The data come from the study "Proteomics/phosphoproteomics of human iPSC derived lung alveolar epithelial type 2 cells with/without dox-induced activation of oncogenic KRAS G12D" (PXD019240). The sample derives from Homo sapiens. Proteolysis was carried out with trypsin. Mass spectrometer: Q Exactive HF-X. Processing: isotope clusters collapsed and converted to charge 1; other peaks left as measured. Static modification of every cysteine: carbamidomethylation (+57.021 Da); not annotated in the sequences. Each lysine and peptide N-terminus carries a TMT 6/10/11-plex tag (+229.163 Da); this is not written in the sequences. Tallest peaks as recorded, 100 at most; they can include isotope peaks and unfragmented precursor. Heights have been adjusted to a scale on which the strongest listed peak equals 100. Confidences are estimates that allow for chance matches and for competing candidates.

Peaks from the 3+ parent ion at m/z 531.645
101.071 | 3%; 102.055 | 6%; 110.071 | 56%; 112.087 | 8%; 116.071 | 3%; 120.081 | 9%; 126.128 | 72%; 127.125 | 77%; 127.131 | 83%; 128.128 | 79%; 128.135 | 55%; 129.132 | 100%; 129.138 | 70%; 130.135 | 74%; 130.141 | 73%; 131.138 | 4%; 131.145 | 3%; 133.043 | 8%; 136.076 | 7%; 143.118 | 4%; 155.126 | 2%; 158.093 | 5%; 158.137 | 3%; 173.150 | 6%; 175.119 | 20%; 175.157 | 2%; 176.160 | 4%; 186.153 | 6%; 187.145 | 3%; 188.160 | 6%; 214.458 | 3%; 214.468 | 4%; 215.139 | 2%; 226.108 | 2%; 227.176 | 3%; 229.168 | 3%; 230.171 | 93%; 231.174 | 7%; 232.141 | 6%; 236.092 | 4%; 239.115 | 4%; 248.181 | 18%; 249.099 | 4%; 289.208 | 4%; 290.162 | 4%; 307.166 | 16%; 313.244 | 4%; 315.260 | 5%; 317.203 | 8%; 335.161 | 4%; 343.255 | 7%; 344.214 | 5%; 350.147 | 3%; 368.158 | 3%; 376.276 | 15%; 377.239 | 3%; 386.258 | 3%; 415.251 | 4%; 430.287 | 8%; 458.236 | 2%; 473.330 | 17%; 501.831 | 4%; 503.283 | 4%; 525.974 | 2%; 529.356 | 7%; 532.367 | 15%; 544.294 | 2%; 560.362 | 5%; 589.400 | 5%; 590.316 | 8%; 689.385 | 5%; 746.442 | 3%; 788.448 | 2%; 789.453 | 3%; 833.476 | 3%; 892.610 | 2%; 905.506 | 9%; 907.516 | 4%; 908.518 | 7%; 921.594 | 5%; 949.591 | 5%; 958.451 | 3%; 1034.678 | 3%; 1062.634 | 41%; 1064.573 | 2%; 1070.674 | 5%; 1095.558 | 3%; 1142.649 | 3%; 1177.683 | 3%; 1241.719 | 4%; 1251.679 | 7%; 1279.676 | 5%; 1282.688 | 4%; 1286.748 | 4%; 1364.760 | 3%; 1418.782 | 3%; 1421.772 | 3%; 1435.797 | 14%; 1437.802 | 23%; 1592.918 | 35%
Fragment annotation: 129.132: reporter, 230.171: whole tag, 127.131: reporter, 128.128: reporter, 127.125: reporter, 130.135: reporter, 130.141: reporter, 126.128: reporter, 129.138: reporter, 128.135: reporter, 1592.918: precursor, 175.119: y(1), 112.087: imm(R-NH3), 133.043: imm(C(cam)), 430.287: b(2), 529.356: b(3), 343.255: b(1), 231.174: whole tag M+1, 102.055: imm(E), 232.141: y(2), 158.093: y(1)-NH3, 315.260: a(1), 689.385: b(4), 589.400: y(3), 131.138: reporter, 131.145: reporter, 788.448: b(5), 1064.573: y(7), 525.974: precursor-NH3+++
Matches:
* LSVCVSEKGR 0.90
Molecular formula: C62[13C]8H123N17[15N]2O20S
Monoisotopic mass: 1591.9122 Da
Intensity explained: 67%
Source protein: DIS3-like exonuclease 2 (DIS3L2, Q8IYB7)
Residues: 193-202
Order not shown by the fragments: S6-E7